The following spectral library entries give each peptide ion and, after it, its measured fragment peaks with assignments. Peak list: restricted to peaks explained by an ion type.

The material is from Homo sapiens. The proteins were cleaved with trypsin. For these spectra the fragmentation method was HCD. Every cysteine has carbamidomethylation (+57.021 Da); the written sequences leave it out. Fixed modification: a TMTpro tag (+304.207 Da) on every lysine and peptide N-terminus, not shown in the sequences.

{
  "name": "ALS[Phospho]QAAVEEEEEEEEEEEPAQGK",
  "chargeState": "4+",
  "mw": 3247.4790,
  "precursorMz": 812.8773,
  "data": [
  {"mz": 141.102, "intensity": 19, "ion": "internal PA-CO"},
  {"mz": 169.097, "intensity": 17, "ion": "internal PA"},
  {"mz": 200.102, "intensity": 4, "ion": "internal QA"},
  {"mz": 201.123, "intensity": 3, "ion": "internal VE-CO"},
  {"mz": 226.163, "intensity": 4, "ion": "y1++"},
  {"mz": 229.118, "intensity": 11, "ion": "internal VE"},
  {"mz": 231.097, "intensity": 16, "ion": "internal EE-CO"},
  {"mz": 241.081, "intensity": 87, "ion": "internal EE-H2O"},
  {"mz": 254.674, "intensity": 4, "ion": "y2++"},
  {"mz": 259.092, "intensity": 80, "ion": "internal EE"},
  {"mz": 297.155, "intensity": 17, "ion": "internal PAQ"},
  {"mz": 305.213, "intensity": 10, "ion": "cleaved tag"},
  {"mz": 310.190, "intensity": 7, "ion": "y3-NH3++"},
  {"mz": 318.703, "intensity": 7, "ion": "y3++"},
  {"mz": 348.255, "intensity": 4, "ion": "a1"},
  {"mz": 358.160, "intensity": 6, "ion": "internal VEE"},
  {"mz": 370.123, "intensity": 44, "ion": "internal EEE-H2O"},
  {"mz": 376.250, "intensity": 29, "ion": "b1"},
  {"mz": 388.134, "intensity": 40, "ion": "internal EEE"},
  {"mz": 394.235, "intensity": 7, "ion": "y5-NH3++"},
  {"mz": 402.748, "intensity": 38, "ion": "y5++"},
  {"mz": 451.318, "intensity": 21, "ion": "y1"},
  {"mz": 489.334, "intensity": 24, "ion": "b2"},
  {"mz": 508.339, "intensity": 100, "ion": "y2"},
  {"mz": 517.176, "intensity": 20, "ion": "internal EEEE"},
  {"mz": 558.355, "intensity": 24, "ion": "b3-H3PO4"},
  {"mz": 619.371, "intensity": 20, "ion": "y3-NH3"},
  {"mz": 636.398, "intensity": 34, "ion": "y3"},
  {"mz": 686.413, "intensity": 37, "ion": "b4-H3PO4"},
  {"mz": 707.435, "intensity": 25, "ion": "y4"},
  {"mz": 757.450, "intensity": 35, "ion": "b5-H3PO4"},
  {"mz": 784.389, "intensity": 7, "ion": "b4"},
  {"mz": 787.460, "intensity": 6, "ion": "y5-NH3"},
  {"mz": 804.487, "intensity": 95, "ion": "y5"},
  {"mz": 828.487, "intensity": 55, "ion": "b6-H3PO4"},
  {"mz": 855.427, "intensity": 17, "ion": "b5"},
  {"mz": 915.520, "intensity": 6, "ion": "y6-H2O"},
  {"mz": 926.464, "intensity": 33, "ion": "b6"},
  {"mz": 927.555, "intensity": 32, "ion": "b7-H3PO4"},
  {"mz": 933.529, "intensity": 10, "ion": "y6"},
  {"mz": 1025.531, "intensity": 23, "ion": "b7"},
  {"mz": 1056.597, "intensity": 15, "ion": "b8-H3PO4"},
  {"mz": 1062.571, "intensity": 6, "ion": "y7"},
  {"mz": 1154.574, "intensity": 8, "ion": "b8"},
  {"mz": 1185.640, "intensity": 6, "ion": "b9-H3PO4"},
  {"mz": 1191.616, "intensity": 4, "ion": "y8"},
  {"mz": 1283.615, "intensity": 4, "ion": "b9"},
  {"mz": 1314.681, "intensity": 5, "ion": "b10-H3PO4"},
  {"mz": 1412.658, "intensity": 3, "ion": "b10"},
  {"mz": 1443.725, "intensity": 4, "ion": "b11-H3PO4"}
]
}
Confidence in the match: very strong, 99%

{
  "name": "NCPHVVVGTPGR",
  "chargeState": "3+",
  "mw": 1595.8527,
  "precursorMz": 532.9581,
  "data": [
  {"mz": 155.081, "intensity": 6, "ion": "internal PG"},
  {"mz": 158.092, "intensity": 11, "ion": "y1-NH3"},
  {"mz": 159.076, "intensity": 2, "ion": "internal GT"},
  {"mz": 171.149, "intensity": 10, "ion": "internal VV-CO"},
  {"mz": 175.119, "intensity": 33, "ion": "y1"},
  {"mz": 199.144, "intensity": 7, "ion": "internal VV"},
  {"mz": 207.124, "intensity": 34, "ion": "internal PH-CO"},
  {"mz": 209.139, "intensity": 4, "ion": "internal HV-CO"},
  {"mz": 215.113, "intensity": 8, "ion": "y2-NH3"},
  {"mz": 232.140, "intensity": 3, "ion": "y2"},
  {"mz": 235.118, "intensity": 17, "ion": "internal PH"},
  {"mz": 237.134, "intensity": 5, "ion": "internal HV"},
  {"mz": 258.144, "intensity": 2, "ion": "internal VGT"},
  {"mz": 305.213, "intensity": 8, "ion": "cleaved tag"},
  {"mz": 312.166, "intensity": 47, "ion": "y3-NH3"},
  {"mz": 329.193, "intensity": 18, "ion": "y3"},
  {"mz": 391.262, "intensity": 4, "ion": "a1"},
  {"mz": 407.203, "intensity": 97, "ion": "b4++"},
  {"mz": 419.256, "intensity": 42, "ion": "b1"},
  {"mz": 430.240, "intensity": 2, "ion": "y4"},
  {"mz": 456.737, "intensity": 23, "ion": "b5++"},
  {"mz": 461.266, "intensity": 3, "ion": "y9++"},
  {"mz": 469.250, "intensity": 3, "ion": "y5-H2O"},
  {"mz": 487.260, "intensity": 28, "ion": "y5"},
  {"mz": 506.271, "intensity": 10, "ion": "b6++"},
  {"mz": 551.291, "intensity": 27, "ion": "a2"},
  {"mz": 555.805, "intensity": 4, "ion": "b7++"},
  {"mz": 579.286, "intensity": 83, "ion": "b2"},
  {"mz": 586.329, "intensity": 54, "ion": "y6"},
  {"mz": 667.387, "intensity": 5, "ion": "y7-H2O"},
  {"mz": 676.339, "intensity": 5, "ion": "b3"},
  {"mz": 685.397, "intensity": 100, "ion": "y7"},
  {"mz": 784.465, "intensity": 49, "ion": "y8"},
  {"mz": 785.402, "intensity": 3, "ion": "a4"},
  {"mz": 813.396, "intensity": 6, "ion": "b4"},
  {"mz": 921.523, "intensity": 15, "ion": "y9"},
  {"mz": 1018.577, "intensity": 17, "ion": "y10"},
  {"mz": 1178.606, "intensity": 3, "ion": "y11"}
]
}
Confidence in the match: very strong, 99%